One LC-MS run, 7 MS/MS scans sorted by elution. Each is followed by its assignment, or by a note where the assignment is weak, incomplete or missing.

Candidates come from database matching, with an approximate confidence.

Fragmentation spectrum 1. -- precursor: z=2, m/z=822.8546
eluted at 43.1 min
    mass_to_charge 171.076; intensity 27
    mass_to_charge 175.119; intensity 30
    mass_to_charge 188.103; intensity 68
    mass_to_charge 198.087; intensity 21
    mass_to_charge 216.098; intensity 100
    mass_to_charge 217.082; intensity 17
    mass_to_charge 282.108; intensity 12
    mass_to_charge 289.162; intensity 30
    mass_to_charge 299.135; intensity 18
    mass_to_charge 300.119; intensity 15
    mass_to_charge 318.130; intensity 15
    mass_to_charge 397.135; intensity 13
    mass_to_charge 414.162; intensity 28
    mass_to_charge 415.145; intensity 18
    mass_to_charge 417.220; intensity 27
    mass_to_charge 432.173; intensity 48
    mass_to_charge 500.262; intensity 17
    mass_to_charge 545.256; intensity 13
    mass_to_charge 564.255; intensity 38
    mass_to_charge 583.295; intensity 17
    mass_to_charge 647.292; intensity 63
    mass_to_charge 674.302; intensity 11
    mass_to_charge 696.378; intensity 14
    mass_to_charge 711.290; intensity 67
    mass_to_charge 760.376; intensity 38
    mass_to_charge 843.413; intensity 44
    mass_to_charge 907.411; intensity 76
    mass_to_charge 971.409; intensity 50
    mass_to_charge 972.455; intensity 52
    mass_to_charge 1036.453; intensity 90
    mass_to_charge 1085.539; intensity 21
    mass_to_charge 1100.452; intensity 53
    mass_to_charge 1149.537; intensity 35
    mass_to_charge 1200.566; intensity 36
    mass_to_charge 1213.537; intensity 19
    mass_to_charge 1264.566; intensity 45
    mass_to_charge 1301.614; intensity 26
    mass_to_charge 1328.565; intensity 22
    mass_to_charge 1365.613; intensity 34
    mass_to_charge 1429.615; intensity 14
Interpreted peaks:
175.119,y1 +R
289.162,y2 +N
417.220,y3 +Q
711.290,y5 +MM[Dioxidation]
971.409,y7 +M[Oxidation]I
1100.452,y8 +E
1213.537,y9 +L
1328.565,y10 +D
1429.615,y11 +T
216.098,b2 +NT
432.173,b4 +TD
545.256,b5 +L
674.302,b6 +E
907.411,y7-64
1036.453,y8-64
1149.537,y9-64
1264.566,y10-64
1365.613,y11-64
198.087,b2-18
299.135,b3-18
300.119,b3-17
414.162,b4-18
415.145,b4-17
188.103,a2
217.082,internal TD
318.130,internal TTD
Best match: NTTDLEM[Oxidation]IMM[Dioxidation]QNR (confidence 0.40) / NTTDLEM[Oxidation]IM[Dioxidation]MQNR (confidence 0.35) / NTTDLEMIM[Dioxidation]M[Oxidation]QNR (confidence 0.10)

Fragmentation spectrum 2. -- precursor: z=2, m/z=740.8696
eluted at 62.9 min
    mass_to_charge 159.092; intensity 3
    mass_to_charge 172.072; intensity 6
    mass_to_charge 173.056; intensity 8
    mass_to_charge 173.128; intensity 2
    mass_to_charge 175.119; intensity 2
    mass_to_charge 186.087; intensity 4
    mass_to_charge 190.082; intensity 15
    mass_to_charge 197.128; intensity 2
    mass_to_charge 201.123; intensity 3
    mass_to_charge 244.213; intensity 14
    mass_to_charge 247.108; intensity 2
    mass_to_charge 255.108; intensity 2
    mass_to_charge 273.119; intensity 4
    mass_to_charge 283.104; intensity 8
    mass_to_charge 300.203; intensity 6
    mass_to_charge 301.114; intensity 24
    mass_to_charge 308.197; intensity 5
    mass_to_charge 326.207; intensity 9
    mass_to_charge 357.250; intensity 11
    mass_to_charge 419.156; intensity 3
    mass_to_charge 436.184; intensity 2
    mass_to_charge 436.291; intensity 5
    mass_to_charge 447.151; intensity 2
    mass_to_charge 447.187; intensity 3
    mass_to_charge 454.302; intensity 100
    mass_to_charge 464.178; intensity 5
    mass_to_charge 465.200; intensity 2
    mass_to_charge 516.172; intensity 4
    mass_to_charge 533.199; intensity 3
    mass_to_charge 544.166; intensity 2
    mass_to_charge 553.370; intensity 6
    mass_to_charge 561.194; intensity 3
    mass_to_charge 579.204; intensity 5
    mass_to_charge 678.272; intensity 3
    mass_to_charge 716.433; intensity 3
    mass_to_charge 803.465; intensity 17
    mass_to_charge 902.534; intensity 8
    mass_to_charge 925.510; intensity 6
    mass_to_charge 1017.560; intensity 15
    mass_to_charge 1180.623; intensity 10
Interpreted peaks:
357.250,y3 +PIK
454.302,y4 +P
553.370,y5 +V
716.433,y6 +Y
803.465,y7 +S
902.534,y8 +V
1017.560,y9 +D
1180.623,y10 +Y
173.056,b2 +N[Deamidated]G
301.114,b3 +Q
464.178,b4 +Y
579.204,b5 +D
678.272,b6 +V
436.291,y4-18
283.104,b3-18
447.151,b4-17
561.194,b5-18
273.119,a3
436.184,a4
186.087,internal GQ
197.128,internal VP
308.197,internal PPI
465.200,internal YDVS
Best match: N[Deamidated]GQYDVSYVPPIK (confidence 0.98)
PTMs: deamidation on N1
Chemical formula: C68H101N15O22
Theoretical neutral mass: 1479.7246 Da
Precursor error: +0.1 ppm
Matched intensity: 75%
Order taken from the database: N1-G2, P11-K13

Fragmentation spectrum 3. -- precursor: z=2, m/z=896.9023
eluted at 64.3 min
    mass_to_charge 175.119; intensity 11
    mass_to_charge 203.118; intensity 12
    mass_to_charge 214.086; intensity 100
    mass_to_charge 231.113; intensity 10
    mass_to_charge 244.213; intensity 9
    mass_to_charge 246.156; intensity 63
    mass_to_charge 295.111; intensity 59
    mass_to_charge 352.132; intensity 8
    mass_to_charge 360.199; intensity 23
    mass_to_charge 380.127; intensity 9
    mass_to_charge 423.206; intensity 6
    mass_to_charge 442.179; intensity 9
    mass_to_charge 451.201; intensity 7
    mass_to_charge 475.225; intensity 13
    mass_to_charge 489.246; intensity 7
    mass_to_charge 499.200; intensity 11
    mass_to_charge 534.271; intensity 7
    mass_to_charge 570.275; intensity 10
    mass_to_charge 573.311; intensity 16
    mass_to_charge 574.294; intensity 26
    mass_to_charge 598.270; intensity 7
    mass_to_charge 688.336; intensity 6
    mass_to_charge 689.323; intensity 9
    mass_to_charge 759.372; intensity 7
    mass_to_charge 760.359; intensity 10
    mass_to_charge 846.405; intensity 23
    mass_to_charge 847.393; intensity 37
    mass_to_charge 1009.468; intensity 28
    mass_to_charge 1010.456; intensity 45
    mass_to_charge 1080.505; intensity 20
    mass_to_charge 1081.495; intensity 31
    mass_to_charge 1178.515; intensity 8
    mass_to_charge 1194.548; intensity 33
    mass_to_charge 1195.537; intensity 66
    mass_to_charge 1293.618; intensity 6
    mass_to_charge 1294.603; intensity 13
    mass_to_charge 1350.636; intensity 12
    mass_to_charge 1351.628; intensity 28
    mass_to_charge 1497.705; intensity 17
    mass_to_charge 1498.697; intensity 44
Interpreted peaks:
175.119,y1 +R
246.156,y2 +A
360.199,y3 +N
475.225,y4 +N[Deamidated]
574.294,y5 +V
689.323,y6 +D
760.359,y7 +A
847.393,y8 +S
1010.456,y9 +Y
1081.495,y10 +A
1195.537,y11 +N
1294.603,y12 +V
1351.628,y13 +G
1498.697,y14 +F
295.111,b2 +FM[Oxidation]
442.179,b3 +F
499.200,b4 +G
598.270,b5 +V
1178.515,y11-17
231.113,b2-64
534.271,b5-64
570.275,a5
352.132,internal M[Oxidation]FG
451.201,internal M[Oxidation]FGV
Best match: FM[Oxidation]FGVNAYSADVN[Deamidated]NAR (confidence 0.60) / FM[Oxidation]FGVNAYSADVNN[Deamidated]AR (confidence 0.35)

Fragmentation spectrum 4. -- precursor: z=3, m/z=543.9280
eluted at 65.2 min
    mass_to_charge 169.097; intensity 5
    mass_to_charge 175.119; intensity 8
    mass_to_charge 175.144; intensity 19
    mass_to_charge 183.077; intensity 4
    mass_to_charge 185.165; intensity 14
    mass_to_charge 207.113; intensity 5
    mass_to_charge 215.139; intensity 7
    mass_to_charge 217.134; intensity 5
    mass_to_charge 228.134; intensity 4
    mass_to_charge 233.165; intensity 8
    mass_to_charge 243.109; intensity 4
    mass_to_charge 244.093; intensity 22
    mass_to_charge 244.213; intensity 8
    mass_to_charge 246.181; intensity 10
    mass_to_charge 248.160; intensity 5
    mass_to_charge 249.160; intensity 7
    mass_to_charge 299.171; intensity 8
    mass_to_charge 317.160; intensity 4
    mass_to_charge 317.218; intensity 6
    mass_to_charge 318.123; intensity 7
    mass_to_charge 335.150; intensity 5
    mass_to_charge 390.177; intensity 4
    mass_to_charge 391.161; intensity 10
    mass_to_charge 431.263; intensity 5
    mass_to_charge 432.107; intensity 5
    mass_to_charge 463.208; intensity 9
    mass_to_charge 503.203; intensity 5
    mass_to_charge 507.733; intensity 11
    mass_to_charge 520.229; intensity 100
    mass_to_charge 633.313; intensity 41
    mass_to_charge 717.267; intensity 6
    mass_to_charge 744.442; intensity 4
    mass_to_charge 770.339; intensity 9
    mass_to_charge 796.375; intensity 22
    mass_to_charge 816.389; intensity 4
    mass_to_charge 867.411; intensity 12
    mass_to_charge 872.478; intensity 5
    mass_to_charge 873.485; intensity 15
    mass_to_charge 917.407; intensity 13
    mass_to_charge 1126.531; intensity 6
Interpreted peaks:
175.119,y1 +R
335.150,y2 +C[Carbamidomethyl]
463.208,y3 +Q
520.229,y4 +G
633.313,y5 +L
317.160,y5^2
796.375,y6 +Y
867.411,y7 +A
1126.531,y10 +STA
244.093,b2 +N[Deamidated]Q
391.161,b3 +F
318.123,y2-17
503.203,y4-17
390.177,y6-17^2
816.389,b8-18
299.171,internal LGQ
Best match: N[Deamidated]QFISTAAYLGQC[Carbamidomethyl]R (confidence 0.95)
PTMs: deamidation on N1 and carbamidomethylation on C13
Chemical formula: C70H108N20O23S
Theoretical neutral mass: 1628.7617 Da
Precursor error: +0.3 ppm
Matched intensity: 59%
Order taken from the database: N1-Q2, S5-A7

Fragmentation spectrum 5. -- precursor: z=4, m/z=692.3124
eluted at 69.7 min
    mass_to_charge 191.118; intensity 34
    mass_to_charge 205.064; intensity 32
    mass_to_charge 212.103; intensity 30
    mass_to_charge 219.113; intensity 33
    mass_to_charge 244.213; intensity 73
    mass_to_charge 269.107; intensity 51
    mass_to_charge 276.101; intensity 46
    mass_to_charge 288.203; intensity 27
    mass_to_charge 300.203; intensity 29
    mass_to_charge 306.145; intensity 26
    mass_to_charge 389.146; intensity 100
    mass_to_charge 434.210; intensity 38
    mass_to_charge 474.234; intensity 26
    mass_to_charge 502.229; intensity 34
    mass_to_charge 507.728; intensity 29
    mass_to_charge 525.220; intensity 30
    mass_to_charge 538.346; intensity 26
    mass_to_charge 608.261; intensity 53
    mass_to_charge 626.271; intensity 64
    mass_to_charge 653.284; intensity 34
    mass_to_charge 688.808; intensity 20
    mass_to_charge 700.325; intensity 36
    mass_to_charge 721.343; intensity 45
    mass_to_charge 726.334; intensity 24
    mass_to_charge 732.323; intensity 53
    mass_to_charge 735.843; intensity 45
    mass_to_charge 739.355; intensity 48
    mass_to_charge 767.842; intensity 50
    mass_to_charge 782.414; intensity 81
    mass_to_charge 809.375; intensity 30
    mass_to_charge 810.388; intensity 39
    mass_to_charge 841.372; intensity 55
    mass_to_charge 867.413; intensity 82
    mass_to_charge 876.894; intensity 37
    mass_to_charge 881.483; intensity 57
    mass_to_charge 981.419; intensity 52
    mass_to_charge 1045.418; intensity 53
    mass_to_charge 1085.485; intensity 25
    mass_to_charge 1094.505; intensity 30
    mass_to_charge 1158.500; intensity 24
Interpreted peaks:
1045.418,y9
1158.500,y10 +L
653.284,y11^2 +F
688.808,y12^2 +A
732.323,y13^2 +S
767.842,y14^2 +A
841.372,y15^2 +F
876.894,y16^2 +A
269.107,b2 +MH
525.220,b5 +NAA
626.271,b6 +T
739.355,b7 +I
810.388,b8 +A
867.413,b9 +G
434.210,b9^2
507.728,b10^2 +M[Oxidation]
1085.485,b11 +A
608.261,b6-18
721.343,b7-18
191.118,internal AF-28
205.064,internal GM[Oxidation]
219.113,internal AF
276.101,internal AGM[Oxidation]
306.145,internal FAS
Best match: MHNAATIAGM[Oxidation]AFASAFLGMDHSM[Dioxidation]AHK (confidence 0.45) / MHNAATIAGM[Oxidation]AFASAFLGM[Dioxidation]DHSMAHK (confidence 0.40)

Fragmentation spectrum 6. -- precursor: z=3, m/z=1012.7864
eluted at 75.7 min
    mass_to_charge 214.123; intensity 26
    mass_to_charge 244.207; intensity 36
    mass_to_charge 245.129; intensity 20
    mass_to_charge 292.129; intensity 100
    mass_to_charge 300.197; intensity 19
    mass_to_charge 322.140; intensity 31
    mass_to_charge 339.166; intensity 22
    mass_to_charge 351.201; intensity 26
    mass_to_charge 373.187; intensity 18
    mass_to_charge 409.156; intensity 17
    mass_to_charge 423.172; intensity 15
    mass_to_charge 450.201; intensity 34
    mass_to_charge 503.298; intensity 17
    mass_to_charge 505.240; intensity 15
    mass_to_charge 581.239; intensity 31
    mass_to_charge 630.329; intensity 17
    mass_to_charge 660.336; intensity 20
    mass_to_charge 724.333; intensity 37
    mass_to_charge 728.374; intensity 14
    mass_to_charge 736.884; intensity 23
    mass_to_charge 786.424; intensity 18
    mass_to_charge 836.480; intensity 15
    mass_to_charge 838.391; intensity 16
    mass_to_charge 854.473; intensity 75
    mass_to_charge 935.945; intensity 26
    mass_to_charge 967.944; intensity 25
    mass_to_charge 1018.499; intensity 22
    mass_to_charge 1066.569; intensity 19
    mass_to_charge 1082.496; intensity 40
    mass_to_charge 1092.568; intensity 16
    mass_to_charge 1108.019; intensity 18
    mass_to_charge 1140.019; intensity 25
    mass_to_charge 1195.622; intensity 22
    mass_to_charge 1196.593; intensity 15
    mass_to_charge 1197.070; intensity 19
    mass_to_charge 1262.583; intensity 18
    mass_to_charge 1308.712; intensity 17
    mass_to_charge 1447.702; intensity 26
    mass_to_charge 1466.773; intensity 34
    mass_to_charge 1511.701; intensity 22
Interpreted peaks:
351.201,y3 +FGK
1511.701,y13
967.944,y16^2 +PYY
322.140,b3 +SAY
450.201,b4 +Q
581.239,b5 +M
Best match: SAYQMIFM[Oxidation]NPYYGPM[Dioxidation]KPFNPMEFGK (confidence 0.20) / SAYQMIFM[Oxidation]NPYYGPMKPFNPM[Dioxidation]EFGK (confidence 0.15)

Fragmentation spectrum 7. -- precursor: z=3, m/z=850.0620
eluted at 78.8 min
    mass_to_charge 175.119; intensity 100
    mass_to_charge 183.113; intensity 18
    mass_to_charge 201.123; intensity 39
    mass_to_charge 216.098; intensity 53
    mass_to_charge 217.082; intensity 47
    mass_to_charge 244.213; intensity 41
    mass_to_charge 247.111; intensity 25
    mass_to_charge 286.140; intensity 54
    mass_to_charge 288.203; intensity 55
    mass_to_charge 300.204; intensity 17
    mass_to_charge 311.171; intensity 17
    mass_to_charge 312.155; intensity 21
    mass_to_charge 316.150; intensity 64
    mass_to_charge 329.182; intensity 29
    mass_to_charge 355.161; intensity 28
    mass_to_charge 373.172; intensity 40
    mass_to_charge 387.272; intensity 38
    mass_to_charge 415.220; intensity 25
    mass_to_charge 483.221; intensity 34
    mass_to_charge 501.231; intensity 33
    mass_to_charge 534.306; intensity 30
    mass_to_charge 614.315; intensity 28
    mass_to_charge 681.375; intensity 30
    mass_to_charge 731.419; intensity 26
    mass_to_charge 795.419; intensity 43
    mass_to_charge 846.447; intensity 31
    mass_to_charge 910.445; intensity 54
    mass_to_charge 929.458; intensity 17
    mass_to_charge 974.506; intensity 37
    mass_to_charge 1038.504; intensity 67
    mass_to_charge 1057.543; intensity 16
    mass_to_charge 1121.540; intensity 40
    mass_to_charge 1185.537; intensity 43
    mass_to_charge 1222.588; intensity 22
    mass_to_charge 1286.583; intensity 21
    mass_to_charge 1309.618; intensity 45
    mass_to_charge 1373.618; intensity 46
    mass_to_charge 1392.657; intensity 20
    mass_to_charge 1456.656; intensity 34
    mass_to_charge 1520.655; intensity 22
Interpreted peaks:
175.119,y1 +R
288.203,y2 +I
387.272,y3 +V
534.306,y4 +M[Oxidation]
681.375,y5 +F
795.419,y6 +N
910.445,y7 +D
1038.504,y8 +Q
1520.655,y12
286.140,b3 +GDL
373.172,b4 +S
501.231,b5 +Q
614.315,b6 +I
929.458,b9 +SEV
731.419,y6-64
846.447,y7-64
974.506,y8-64
1456.656,y12-64
355.161,b4-18
483.221,b5-18
183.113,internal LS-18
201.123,internal LS
216.098,internal SQ
217.082,internal SE
247.111,internal M[Oxidation]V
311.171,internal LSQ-18
316.150,internal DLS
329.182,internal LSQ
415.220,internal SEVV
Best match: GDLSQISEVVMSTM[Dioxidation]QDNFM[Oxidation]VIR (confidence 0.90)
PTMs: dioxidation on M14 and oxidation on M19
Chemical formula: C105H174N28O39S3
Theoretical neutral mass: 2547.1655 Da
Precursor error: -0.5 ppm
Matched intensity: 77%
Order taken from the database: G1-L3, S7-V9, M11-M14

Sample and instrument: Organism(s): Entamoeba histolytica HM-1:IMSS. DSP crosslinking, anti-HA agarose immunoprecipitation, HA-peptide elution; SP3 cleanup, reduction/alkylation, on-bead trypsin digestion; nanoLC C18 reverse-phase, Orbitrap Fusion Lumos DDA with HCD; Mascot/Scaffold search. Sample details: strain: HM-1:IMSS; material: trophozoites; genotype: empty vector (pEhEx-HA mock); treatment: DSP crosslinking; medium: BIS medium; extract: anti-HA co-immunoprecipitation eluate. Peptides were produced with trypsin as the protease. The measurements were made on Orbitrap Fusion Lumos.